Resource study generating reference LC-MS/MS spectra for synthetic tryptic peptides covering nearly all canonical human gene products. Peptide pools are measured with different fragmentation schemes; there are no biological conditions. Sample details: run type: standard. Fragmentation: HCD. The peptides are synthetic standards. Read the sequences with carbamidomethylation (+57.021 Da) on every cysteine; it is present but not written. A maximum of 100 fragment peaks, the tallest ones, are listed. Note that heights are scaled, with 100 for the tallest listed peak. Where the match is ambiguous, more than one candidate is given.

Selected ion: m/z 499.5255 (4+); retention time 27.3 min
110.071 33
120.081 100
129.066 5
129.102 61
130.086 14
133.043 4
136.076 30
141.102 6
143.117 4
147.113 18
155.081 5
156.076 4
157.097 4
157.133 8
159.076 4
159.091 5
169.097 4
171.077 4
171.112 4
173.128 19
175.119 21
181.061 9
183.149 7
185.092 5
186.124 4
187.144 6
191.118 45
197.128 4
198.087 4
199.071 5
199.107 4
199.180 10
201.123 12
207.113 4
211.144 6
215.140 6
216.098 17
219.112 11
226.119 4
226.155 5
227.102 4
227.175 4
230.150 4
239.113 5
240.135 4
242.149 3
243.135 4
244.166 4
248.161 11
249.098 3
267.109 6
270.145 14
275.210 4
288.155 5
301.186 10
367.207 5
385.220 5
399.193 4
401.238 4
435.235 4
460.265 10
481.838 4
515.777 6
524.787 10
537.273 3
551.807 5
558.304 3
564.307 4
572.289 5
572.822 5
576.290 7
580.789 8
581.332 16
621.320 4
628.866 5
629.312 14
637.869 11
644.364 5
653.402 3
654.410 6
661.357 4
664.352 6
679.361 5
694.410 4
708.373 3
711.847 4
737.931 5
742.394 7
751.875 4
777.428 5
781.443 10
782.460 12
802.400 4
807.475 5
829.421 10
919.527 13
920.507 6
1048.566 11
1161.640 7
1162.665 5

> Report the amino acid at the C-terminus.
K = lysine.

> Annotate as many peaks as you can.
- y1 +K, 147.11
- y2 +T, 248.16
- y3 +H, 385.22
- y5 +RI, 654.41
- y6 +Q, 782.46
- y7 +H, 919.53
- y7++, 460.27
- y8 +E, 1048.57
- y8++, 524.79
- y9 +I, 1161.64
- y9++, 581.33
- y10++ +L, 637.87
- y11++ +L, 694.41
- y12++ +S, 737.93
- y13++ +S, 781.44
- b2 +AF, 219.11
- y1-H2O, 129.10
- y1-NH3, 130.09
- y2-H2O, 230.15
- y3-H2O, 367.21
- y8-H2O++, 515.78
- y9-NH3++, 572.82
- y10-H2O++, 628.87
- a2, 191.12
- int. SL-CO, 173.13
- int. SQ-H2O, 198.09
- int. LL-CO, 199.18
- int. SL, 201.12
- int. IE-CO, 215.14
- int. SQ, 216.10
- int. LL, 227.18
- int. HT, 239.11
- int. IE, 243.14
- int. EH-H2O, 249.10
- int. EH, 267.11
- int. SSL-H2O, 270.15
- int. SSL, 288.16
- int. SSLL, 401.24
- H immonium, 110.07
- F immonium, 120.08

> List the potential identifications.
AFSQSSLLIEHQRIHTK
Match confidence: 0.99

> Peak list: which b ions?
b2.